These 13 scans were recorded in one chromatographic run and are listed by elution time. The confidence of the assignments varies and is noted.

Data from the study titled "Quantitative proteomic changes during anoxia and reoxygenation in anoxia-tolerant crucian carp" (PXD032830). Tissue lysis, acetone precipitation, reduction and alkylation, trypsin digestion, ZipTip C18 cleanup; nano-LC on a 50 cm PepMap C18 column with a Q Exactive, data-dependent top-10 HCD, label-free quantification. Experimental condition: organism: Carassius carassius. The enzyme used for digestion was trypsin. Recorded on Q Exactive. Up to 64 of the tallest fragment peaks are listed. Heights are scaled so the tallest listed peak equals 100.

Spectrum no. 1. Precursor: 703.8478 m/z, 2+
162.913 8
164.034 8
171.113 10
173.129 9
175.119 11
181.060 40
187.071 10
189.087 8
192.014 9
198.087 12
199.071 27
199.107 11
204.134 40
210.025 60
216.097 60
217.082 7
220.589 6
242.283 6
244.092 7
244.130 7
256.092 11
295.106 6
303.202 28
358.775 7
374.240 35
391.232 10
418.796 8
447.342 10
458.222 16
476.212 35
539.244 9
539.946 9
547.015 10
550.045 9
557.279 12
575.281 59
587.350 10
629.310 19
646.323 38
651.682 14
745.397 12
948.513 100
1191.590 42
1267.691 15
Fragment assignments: y2 +GK (204.13), y3 +V (303.20), y4 +A (374.24), y6 +NV (587.35), y9 +PTY (948.51), y12 +GGE (1191.59), b2 +SQ (216.10), b2-H2O (198.09), b2-NH3 (199.07), b3-NH3 (256.09), int VA (171.11), int GE (187.07), int PT (199.11), int GGE (244.09), int PTYN (476.21), int PTYNV (575.28), int PTYNVA (646.32)
Peptide call: SQGGEPTYNVAVGK
Estimated probability: 90%

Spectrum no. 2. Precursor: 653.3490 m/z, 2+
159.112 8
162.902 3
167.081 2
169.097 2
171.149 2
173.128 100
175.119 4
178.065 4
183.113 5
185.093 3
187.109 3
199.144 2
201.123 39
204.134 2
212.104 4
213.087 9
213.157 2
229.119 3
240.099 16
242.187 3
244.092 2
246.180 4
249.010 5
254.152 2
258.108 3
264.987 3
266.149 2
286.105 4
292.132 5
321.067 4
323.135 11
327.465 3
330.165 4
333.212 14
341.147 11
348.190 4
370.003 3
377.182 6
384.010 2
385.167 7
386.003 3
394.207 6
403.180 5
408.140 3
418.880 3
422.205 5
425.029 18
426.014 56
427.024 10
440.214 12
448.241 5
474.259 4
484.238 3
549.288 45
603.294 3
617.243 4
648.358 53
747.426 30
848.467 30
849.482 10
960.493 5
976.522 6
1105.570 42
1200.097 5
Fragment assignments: y2 +VK (246.18), y3 +S (333.21), y4 +D (448.24), y5 +T (549.29), y6 +V (648.36), y7 +V (747.43), y8 +T (848.47), y9 +Q (976.52), y10 +E (1105.57), b2 +TV (201.12), b3 +E (330.17), b2-H2O (183.11), b4-H2O (440.21), a2 (173.13), int SV-CO (159.11), int SV-H2O (169.10), int VV-CO (171.15), int SV (187.11), int VV (199.14), int VE (229.12), int EQ-H2O (240.10), int EQ (258.11), int VTDS (403.18)
Peptide call: TVEQTVVTDSVK
Estimated probability: 99%

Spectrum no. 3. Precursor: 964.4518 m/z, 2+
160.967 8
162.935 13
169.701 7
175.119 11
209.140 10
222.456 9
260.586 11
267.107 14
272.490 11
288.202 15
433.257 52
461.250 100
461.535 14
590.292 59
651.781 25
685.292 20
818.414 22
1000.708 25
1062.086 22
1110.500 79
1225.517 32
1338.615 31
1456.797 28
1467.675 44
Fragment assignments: y1 +R (175.12), y2 +L (288.20), y8 (1110.50), y9 +D (1225.52), y10 +L (1338.62), y11 +E (1467.68), b4 (461.25), b5 +E (590.29), b7 +LD (818.41), a4 (433.26), int HE (267.11)
Peptide call: [Gln->pyro-Glu]-QLVHELDQNQYC[Carbamidomethyl]ELR
Estimated probability: 90%

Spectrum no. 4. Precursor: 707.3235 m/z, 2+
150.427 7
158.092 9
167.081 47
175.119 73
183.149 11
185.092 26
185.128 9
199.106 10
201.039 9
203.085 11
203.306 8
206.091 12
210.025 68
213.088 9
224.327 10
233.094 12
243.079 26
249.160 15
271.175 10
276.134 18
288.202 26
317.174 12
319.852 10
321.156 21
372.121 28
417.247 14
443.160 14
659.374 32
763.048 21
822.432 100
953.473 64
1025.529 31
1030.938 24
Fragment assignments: y1 +R (175.12), y2 +L (288.20), y3 +E (417.25), y5 +IE (659.37), y6 +Y (822.43), y7 +M (953.47), y1-NH3 (158.09), y2-NH3 (271.18), b2-H2O (243.08), b3-H2O (372.12), b4-H2O (443.16), a2 (233.09), int AM (203.09)
Peptide call: EMEAMYIEELR
Estimated probability: 99%

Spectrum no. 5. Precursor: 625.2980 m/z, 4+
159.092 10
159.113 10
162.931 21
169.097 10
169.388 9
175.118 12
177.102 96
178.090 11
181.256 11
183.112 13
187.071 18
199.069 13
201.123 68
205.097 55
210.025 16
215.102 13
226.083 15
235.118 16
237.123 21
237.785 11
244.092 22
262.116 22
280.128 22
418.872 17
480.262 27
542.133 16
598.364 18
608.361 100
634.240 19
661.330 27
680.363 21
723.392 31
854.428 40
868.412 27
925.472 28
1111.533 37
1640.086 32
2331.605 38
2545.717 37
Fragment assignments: y5 (608.36), y6 +D (723.39), y7 +M (854.43), y8 +A (925.47), y10 +DA (1111.53), b2 +GF (205.10), b3 +G (262.12), y12-H2O^2 (661.33), a2 (177.10), int VT-H2O (183.11), int DA (187.07), int VT (201.12), int VD (215.10), int NE-H2O (226.08), int PH (235.12), int NE (244.09)
Peptide call: GFGFVTYSSVNEVDAAMDARPHK
Estimated probability: 90%

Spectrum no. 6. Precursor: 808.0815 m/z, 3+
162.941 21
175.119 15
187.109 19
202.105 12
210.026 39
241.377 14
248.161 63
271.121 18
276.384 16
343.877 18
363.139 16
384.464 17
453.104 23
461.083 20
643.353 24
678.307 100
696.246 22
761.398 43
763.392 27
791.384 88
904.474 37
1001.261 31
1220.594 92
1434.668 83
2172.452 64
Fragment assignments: y2 +TK (248.16), y7 (761.40), b5 (678.31), b6 +L (791.38), b7 +L (904.47), b10 +SND (1220.59), b12 +VD (1434.67), b2-NH3 (271.12), a6 (763.39)
Peptide call: MREFNLLSNDVDVKELAAETK
Estimated probability: 90%

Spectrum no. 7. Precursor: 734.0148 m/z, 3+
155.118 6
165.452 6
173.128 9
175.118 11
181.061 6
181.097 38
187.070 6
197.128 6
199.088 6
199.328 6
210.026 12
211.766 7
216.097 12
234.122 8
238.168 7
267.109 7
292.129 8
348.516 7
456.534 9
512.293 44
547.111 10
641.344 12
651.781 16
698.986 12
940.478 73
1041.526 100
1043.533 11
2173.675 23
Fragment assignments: y1 +R (175.12), y4 +HVT (512.29), y5 +E (641.34), y8 +GEI (940.48), y9 +T (1041.53), b2 +YQ (292.13), int GE (187.07), int TN (216.10), int EH (267.11)
Peptide call: YQTNFNEYVTGEIEHVTR
Estimated probability: 90%

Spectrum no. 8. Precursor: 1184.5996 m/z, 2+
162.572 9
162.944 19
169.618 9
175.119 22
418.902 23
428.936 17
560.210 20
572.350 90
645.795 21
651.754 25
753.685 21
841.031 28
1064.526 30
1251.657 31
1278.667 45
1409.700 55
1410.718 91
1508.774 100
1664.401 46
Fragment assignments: y1 +R (175.12), y5 (572.35), y9 (1064.53), y11 +TL (1278.67), y12 +M (1409.70), y13 +V (1508.77)
Peptide call: EIKDDKMVMTLTFEDVQAVR
Estimated probability: 90%

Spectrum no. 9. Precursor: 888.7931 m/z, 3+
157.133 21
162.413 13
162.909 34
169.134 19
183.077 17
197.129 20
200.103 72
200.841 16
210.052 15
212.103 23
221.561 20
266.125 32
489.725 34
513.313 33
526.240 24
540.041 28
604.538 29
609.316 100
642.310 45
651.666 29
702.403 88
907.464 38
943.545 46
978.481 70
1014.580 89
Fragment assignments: y6 (702.40), y8 +IQ (943.55), y9 +A (1014.58), b5 (609.32), b10 (978.48), int QA (200.10), int HQ (266.13)
Peptide call: IMVHQPSGGASGQATDIAIQAEEILK
Estimated probability: 60%
Competing matches: none of these (40%)

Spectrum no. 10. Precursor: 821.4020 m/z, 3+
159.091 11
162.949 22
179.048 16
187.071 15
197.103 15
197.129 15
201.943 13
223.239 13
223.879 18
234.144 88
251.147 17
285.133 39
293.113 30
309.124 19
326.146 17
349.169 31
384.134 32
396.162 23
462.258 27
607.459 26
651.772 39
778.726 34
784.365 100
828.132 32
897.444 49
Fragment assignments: y2 +SK (234.14), y3 +D (349.17), y4 +I (462.26), b3 +TSH (326.15), b7 (784.37), b8 +I (897.44), int EG (187.07), int HF (285.13), int YE (293.11), int HMD (384.13)
Peptide call: TSHMDVLIHFEEGVLYEIDSK
Estimated probability: 90%

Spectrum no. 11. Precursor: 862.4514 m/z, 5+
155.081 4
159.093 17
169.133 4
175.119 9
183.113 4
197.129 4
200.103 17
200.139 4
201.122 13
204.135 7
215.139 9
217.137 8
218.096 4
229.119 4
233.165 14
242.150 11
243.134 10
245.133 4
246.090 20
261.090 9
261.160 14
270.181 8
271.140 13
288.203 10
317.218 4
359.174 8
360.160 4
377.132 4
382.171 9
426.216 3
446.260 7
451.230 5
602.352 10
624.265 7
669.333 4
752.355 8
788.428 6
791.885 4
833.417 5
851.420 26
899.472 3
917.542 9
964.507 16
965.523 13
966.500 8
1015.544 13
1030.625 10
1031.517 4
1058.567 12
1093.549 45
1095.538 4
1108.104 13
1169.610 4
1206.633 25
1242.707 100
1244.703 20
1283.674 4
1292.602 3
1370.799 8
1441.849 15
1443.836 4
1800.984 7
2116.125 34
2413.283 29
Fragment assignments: y1 +R (175.12), y2 +I (288.20), y8 (917.54), y9 +L (1030.63), y11 +PD (1242.71), y12 +K (1370.80), y13 +A (1441.85), y16 +MEV (1800.98), y17^2 +E (965.52), y19 +SV (2116.13), y19^2 (1058.57), y20^2 +V (1108.10), b6 (752.36), b7 +V (851.42), b7^2 (426.22), b8 +I (964.51), b9 +E (1093.55), b10 +L (1206.63), b11^2 +M (669.33), b13^2 +NM (791.89), b7-H2O (833.42), int LT-H2O (197.13), int QA (200.10), int AK (200.14), int EV-CO (201.12), int LT (215.14), int LM-CO (217.14), int MN-CO (218.10), int EV (229.12), int IQ (242.15), int IE (243.13), int LM (245.13), int MN (246.09), int EM (261.09), int QAA (271.14), int LMN (359.17), int VEM (360.16), int MNM (377.13)
Peptide call: KVHEEEVIELMNMIQAAQVSVEMEVAKPDLTSALKEIR
Estimated probability: 90%

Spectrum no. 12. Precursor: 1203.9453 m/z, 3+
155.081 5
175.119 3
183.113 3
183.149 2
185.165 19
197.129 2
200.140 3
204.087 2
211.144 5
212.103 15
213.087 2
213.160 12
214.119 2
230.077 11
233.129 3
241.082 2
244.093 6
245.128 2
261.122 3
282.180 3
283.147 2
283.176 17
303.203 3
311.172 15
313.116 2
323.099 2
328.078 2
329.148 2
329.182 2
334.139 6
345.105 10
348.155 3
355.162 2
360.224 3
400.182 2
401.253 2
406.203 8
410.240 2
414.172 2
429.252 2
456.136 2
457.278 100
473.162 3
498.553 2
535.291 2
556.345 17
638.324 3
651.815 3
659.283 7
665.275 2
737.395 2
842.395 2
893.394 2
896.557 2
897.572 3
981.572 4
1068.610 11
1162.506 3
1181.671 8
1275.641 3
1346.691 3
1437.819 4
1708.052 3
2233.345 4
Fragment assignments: y3 +GVK (303.20), y4 +G (360.22), y5 +P (457.28), y6 +V (556.35), y9 +NLI (896.56), y11 +GD (1068.61), b2 +IV (213.16), a2 (185.17), int PG (155.08), int VP (197.13), int PGG (212.10), int VN (214.12), int ND (230.08), int DQ (244.09), int VPGG (311.17), int VND (329.15), int FAD (334.14), int NDD (345.11), int IGDN (400.18), int NDDQ (473.16)
Peptide call: IVNDDQSFFADIYMEDGVIKQIGDNLIVPGGVK
Estimated probability: 90%

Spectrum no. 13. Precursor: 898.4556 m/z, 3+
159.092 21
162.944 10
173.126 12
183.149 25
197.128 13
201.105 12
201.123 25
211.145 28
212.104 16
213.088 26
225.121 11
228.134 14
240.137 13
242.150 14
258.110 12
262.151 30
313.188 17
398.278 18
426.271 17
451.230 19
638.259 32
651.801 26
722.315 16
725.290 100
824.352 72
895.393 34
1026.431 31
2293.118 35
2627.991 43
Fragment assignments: y2 +SR (262.15), y5 +SC[Carbamidomethyl]E (638.26), y6 +S (725.29), y7 +V (824.35), y8 +A (895.39), y9 +M (1026.43), b4 (313.19), b5 +L (426.27), a5 (398.28), int IS (201.12), int AGL (242.15), int QE (258.11)
Peptide call: LAAGLITEVISAATQEVMAVSSC[Carbamidomethyl]ESR
Estimated probability: 90%